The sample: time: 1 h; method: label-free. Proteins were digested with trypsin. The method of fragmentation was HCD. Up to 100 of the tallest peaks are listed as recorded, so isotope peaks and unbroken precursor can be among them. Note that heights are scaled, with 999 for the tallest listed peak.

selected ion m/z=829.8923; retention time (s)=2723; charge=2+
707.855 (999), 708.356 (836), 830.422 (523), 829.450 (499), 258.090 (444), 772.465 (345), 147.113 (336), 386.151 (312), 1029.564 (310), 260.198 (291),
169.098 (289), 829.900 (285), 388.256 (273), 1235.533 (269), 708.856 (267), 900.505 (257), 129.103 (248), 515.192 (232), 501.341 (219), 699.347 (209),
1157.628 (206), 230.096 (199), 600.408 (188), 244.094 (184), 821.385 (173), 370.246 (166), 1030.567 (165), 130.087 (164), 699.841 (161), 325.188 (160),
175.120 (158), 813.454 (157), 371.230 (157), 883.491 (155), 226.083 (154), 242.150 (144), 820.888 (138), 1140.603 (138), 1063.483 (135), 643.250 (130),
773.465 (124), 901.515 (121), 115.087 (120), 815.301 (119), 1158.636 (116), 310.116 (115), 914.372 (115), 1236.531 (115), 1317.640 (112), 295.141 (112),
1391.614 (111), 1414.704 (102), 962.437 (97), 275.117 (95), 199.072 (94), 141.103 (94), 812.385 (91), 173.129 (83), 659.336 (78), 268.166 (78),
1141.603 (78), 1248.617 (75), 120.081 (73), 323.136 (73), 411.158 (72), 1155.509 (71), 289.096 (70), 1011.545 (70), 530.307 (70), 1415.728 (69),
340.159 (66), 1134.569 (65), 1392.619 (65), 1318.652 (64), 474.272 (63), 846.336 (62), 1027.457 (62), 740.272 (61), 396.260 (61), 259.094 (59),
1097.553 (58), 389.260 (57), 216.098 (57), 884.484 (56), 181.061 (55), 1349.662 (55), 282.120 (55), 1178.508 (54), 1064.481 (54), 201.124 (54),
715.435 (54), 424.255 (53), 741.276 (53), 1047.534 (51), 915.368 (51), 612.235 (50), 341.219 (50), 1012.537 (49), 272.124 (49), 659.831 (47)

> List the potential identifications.
PAVGVGDTGMEDANAVR [near certain]

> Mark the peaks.
175.12 y1, 530.31 y5, 962.44 y9, 1063.48 y10, 1178.51 y11, 1235.53 y12, 1391.61 y14, 169.10 b2, 268.17 b3, 325.19 b4, 424.26 b5, 141.10 a2, 396.26 a5, 820.89 p-H2O++, 821.39 p-NH3++, 829.90 p++, 1064.48 y10 isotope, 1236.53 y12 isotope, 1392.62 y14 isotope
Probable co-eluting peptide: ENPC[Carbamidomethyl]QEQGDVIQIK [z=2] - 147.11 y1, 244.09 b2, 260.20 y2, 388.26 y3, 501.34 y4, 600.41 y5, 715.44 y6, 1029.56 y9, 1317.64 y11, 1414.70 y12